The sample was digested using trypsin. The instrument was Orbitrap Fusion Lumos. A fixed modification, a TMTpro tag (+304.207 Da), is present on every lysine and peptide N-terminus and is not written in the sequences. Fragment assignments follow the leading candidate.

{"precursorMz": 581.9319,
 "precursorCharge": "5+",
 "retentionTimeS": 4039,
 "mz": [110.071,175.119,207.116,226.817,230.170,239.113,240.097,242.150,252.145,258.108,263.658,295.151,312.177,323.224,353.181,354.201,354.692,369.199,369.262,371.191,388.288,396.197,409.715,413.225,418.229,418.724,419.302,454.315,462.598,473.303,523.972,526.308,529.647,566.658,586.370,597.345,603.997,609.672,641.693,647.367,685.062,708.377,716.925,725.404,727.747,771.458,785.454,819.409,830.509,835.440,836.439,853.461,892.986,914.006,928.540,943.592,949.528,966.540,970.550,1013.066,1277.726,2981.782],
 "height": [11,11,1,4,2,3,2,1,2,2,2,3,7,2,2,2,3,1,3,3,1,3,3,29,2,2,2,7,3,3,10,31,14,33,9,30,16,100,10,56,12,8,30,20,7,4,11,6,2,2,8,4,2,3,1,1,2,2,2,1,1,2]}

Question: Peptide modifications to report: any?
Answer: No reportable modification.

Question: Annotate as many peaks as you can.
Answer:
Imm-H: 110.07
y1: 175.12
y3(2+): 207.12
internal TH: 239.11
internal QE-H2O: 240.10
internal LQ: 242.15
internal QE: 258.11
y4(2+): 263.66
y2-NH3: 295.15
y2: 312.18
internal QEL-H2O: 353.18
y6-H2O(2+): 354.20
y6-NH3(2+): 354.69
b1(2+): 369.26
internal QEL: 371.19
y3-NH3: 396.20
y3: 413.23
y7-H2O(2+): 418.23
y7-NH3(2+): 418.72
b3(2+): 454.32
b8(3+): 523.97
y4: 526.31
b9(3+): 566.66
b5(2+): 586.37
y5: 597.35
b10(3+): 609.67
b11(3+): 647.37
b12(3+): 685.06
y6-NH3: 708.38
b7(2+): 716.93
y6: 725.40
b13(3+): 727.75
b8(2+): 785.45
y7-NH3: 836.44
y7: 853.46
b10(2+): 914.01
y8-NH3: 949.53
y8: 966.54
b11(2+): 970.55

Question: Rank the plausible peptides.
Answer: KLGYTFNHQELLQQALTHR - 99%